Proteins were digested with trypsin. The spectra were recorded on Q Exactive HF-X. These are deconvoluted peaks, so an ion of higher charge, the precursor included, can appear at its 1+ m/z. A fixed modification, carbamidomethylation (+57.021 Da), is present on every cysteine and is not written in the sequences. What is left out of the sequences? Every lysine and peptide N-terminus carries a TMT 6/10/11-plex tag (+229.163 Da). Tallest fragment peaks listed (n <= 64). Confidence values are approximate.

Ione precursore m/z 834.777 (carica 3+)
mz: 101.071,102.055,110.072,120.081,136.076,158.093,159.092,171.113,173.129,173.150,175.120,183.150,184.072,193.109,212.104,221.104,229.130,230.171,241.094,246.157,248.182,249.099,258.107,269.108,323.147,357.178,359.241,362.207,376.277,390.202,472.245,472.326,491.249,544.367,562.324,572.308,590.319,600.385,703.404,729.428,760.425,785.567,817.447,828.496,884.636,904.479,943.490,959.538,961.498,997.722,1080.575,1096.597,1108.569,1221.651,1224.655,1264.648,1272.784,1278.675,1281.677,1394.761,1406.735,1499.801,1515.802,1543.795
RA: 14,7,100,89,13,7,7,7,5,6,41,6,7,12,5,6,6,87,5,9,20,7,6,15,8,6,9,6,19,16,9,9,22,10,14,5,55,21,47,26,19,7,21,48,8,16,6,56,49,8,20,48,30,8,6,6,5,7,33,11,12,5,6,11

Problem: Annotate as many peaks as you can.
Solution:
175.120: y1
246.157: y2
359.241: y3
472.326: y4
600.385: y5
729.428: y6
828.496: y7
959.538: y8
1096.597: y9
1224.655: y10
1281.677: y11
1394.761: y12
390.202: b1
491.249: b2
590.319: b3
703.404: b4
760.425: b5
817.447: b6
904.479: b7
961.498: b8
1108.569: b9
1221.651: b10
1278.675: b11
1406.735: b12
1543.795: b13
158.093: y1-NH3
229.130: y2-NH3
1264.648: y11-NH3
572.308: b3-H2O
943.490: b8-H2O
362.207: a1
562.324: a3
1080.575: a9
1515.802: a13
171.113: int(IG)
269.108: int(HM)
323.147: int(GQH)
357.178: int(VEQ)
101.071: Imm-Q
102.055: Imm-E
110.072: Imm-H
120.081: Imm-F
230.171: intact tag

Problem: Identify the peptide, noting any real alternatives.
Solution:
  CTVIGGSGFLGQHMVEQLLAR, near certain

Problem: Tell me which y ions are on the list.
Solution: y1, y2, y3, y4, y5, y6, y7, y8, y9, y10, y11 and y12.

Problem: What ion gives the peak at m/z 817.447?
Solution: The peak at m/z 817.447 is assigned to b6, which represents the first 6 residues (CTVIGG), charge 1+.

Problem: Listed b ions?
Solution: b1, b2, b3, b4, b5, b6, b7, b8, b9, b10, b11, b12 and b13.